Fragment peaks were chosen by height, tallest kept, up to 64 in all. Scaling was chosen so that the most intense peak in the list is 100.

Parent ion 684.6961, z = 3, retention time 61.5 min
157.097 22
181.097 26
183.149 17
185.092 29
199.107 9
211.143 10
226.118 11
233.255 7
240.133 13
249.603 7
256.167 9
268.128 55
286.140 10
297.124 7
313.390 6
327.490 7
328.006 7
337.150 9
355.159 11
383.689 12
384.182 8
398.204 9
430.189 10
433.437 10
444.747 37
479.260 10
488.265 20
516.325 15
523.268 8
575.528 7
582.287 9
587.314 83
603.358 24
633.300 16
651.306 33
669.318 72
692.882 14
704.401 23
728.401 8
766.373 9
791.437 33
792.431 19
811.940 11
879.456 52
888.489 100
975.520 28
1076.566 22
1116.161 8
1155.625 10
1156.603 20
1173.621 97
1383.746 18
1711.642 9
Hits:
1) SPSTGPAAPIPTSPSTSGGRVK (confidence 0.98)
Mods: none | Elemental formula: C87H146N26O31 | Calculated monoisotopic mass: 2051.0647 Da | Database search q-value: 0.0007 | Termini: one end was not made by the enzyme
Annotated peaks: y5 = 516.33, y6 = 603.36, y7 = 704.40, y8 = 791.44, y9 = 888.49, y9++ = 444.75, y10 = 975.52, y10++ = 488.27, y11 = 1076.57, y12 = 1173.62, y12++ = 587.31, y14 = 1383.75, y17++ = 811.94, b2 = 185.09, b5 = 430.19, b8 = 669.32, b9 = 766.37, b10 = 879.46, y10-H2O++ = 479.26, y12-NH3 = 1156.60, b4-H2O = 355.16, b8-H2O = 651.31, a2 = 157.10, internal PT-H2O = 181.10, internal PI-CO = 183.15, internal PT = 199.11, internal PI = 211.14, internal GPA = 226.12, internal PAA = 240.13, internal PST-H2O = 268.13, internal PST = 286.14

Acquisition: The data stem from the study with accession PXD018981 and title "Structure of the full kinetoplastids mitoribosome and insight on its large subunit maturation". The study covers Leishmania tarentolae and Trypanosoma cruzi cruzi. The protease here was trypsin. Instrument used: Q Exactive.